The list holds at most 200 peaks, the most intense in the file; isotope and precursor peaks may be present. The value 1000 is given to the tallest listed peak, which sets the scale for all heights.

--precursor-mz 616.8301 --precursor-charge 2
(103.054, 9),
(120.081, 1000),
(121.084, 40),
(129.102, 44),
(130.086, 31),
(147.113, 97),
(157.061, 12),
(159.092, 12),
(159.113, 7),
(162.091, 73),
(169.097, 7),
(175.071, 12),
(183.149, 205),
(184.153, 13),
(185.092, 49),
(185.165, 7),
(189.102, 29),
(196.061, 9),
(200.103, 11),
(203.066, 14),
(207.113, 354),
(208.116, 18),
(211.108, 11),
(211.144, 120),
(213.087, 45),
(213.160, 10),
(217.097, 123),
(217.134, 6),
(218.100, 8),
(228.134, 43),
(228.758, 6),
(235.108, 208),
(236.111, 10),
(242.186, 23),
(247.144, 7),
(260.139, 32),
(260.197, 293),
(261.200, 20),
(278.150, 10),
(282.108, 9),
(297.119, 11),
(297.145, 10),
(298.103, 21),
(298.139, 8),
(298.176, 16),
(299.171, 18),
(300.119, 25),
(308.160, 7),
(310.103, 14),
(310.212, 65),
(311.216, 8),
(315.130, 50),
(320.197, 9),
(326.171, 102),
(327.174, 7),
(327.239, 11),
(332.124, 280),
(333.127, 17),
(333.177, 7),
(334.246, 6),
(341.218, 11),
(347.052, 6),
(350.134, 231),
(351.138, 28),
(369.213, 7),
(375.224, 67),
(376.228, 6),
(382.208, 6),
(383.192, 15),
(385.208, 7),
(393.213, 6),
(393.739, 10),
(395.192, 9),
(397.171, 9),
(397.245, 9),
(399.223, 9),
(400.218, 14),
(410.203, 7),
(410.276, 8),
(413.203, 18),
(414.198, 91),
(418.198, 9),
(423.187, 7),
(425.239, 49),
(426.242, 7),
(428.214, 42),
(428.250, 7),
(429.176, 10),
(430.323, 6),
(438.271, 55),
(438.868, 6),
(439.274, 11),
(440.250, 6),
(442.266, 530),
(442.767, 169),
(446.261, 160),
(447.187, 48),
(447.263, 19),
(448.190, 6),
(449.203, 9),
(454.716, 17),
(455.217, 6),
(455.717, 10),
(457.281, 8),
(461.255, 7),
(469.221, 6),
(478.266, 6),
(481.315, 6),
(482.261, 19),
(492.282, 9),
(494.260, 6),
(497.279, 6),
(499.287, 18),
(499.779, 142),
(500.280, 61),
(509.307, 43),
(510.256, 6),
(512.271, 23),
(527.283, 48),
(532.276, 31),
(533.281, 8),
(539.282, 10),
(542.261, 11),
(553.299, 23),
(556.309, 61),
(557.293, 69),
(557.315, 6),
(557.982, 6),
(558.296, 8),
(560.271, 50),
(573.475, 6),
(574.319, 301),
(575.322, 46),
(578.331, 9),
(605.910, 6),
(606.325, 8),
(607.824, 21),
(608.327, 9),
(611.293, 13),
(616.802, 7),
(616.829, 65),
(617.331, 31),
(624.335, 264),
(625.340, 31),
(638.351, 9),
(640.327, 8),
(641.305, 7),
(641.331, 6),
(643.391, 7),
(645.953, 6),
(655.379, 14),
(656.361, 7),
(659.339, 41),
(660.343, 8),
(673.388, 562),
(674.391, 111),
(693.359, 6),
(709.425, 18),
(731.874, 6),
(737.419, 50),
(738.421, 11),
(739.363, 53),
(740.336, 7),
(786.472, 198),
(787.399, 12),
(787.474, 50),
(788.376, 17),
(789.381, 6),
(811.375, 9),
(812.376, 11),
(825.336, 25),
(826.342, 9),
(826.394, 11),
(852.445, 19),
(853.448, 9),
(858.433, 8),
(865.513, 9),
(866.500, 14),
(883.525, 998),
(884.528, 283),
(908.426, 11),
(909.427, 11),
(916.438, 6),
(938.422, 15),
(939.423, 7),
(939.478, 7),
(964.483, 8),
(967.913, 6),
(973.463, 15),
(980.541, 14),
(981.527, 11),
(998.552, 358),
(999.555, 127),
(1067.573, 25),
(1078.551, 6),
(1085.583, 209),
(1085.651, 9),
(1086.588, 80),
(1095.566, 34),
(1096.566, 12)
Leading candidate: FSDPIVQADIK [near certain]
Modified residues: none
Elemental formula: C56H89N13O18
Calculated monoisotopic mass: 1231.6449 Da
Matched intensity: 88%
Bonds covered: 10 of 10
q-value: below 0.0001
Observed mass: 1231.646 Da
Matched peaks: 120.081 immonium F, 121.084 immonium F 13C, 129.102 y(1)-H2O, 130.086 y(1)-NH3, 147.113 y(1), 175.071 int(SD-CO), 183.149 int(PI-CO), 184.153 int(PI-CO) 13C, 185.092 int(DP-CO), 185.165 int(IV-CO), 200.103 int(QA), 203.066 int(SD), 207.113 a(2), 208.116 a(2) 13C, 211.144 int(PI), 213.087 int(DP), 213.160 int(IV), 217.097 b(2)-H2O, 218.100 b(2)-H2O 13C, 228.134 int(VQ), 235.108 b(2), 236.111 b(2) 13C, 242.186 y(2)-H2O, 260.197 y(2), 261.200 y(2) 13C, 282.108 int(SDP-H2O), 299.171 int(VQA), 300.119 int(SDP), 310.212 int(PIV), 311.216 int(PIV) 13C, 315.130 int(QAD), 326.171 int(DPI), 327.174 int(DPI) 13C, 332.124 b(3)-H2O, 333.127 b(3)-H2O 13C, 341.218 int(IVQ), 350.134 b(3), 351.138 b(3) 13C, 375.224 y(3), 376.228 y(3) 13C, 393.739 y(7) 2+, 413.203 int(SDPI), 414.198 int(VQAD), 425.239 int(DPIV), 426.242 int(DPIV) 13C, 428.214 int(QADI), 428.250 y(4)-H2O, 429.176 b(4)-H2O, 438.271 int(PIVQ), 439.274 int(PIVQ) 13C, 442.266 y(8) 2+, 442.767 y(8) 2+ 13C, 446.261 y(4), 447.187 b(4), 447.263 y(4) 13C, 448.190 b(4) 13C, 499.779 y(9) 2+, 500.280 y(9) 2+ 13C, 509.307 int(PIVQA), 532.276 a(5), 533.281 a(5) 13C, 542.261 b(5)-H2O, 556.309 y(5)-H2O, 557.293 y(5)-NH3, 557.315 y(5)-H2O 13C, 558.296 y(5)-NH3 13C, 560.271 b(5), 574.319 y(5), 575.322 y(5) 13C, 607.824 precursor-H2O 2+, 608.327 precursor-H2O 2+ 13C, 616.829 precursor 2+, 617.331 precursor 2+ 13C, 624.335 int(PIVQAD), 625.340 int(PIVQAD) 13C, 655.379 y(6)-H2O, 656.361 y(6)-NH3, 659.339 b(6), 660.343 b(6) 13C, 673.388 y(6), 674.391 y(6) 13C, 786.472 y(7), 787.399 b(7), 787.474 y(7) 13C, 858.433 b(8), 865.513 y(8)-H2O, 866.500 y(8)-NH3, 883.525 y(8), 884.528 y(8) 13C, 973.463 b(9), 980.541 y(9)-H2O, 981.527 y(9)-NH3, 998.552 y(9), 999.555 y(9) 13C, 1067.573 y(10)-H2O, 1085.583 y(10), 1086.588 y(10) 13C

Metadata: Biological source: Chlamydomonas reinhardtii. Sample conditions: material: soluble secretome of mating gametes; extract: SDS-PAGE gel slice, tryptic digest. The digest was prepared with trypsin. Note that the instrument was Orbitrap Fusion.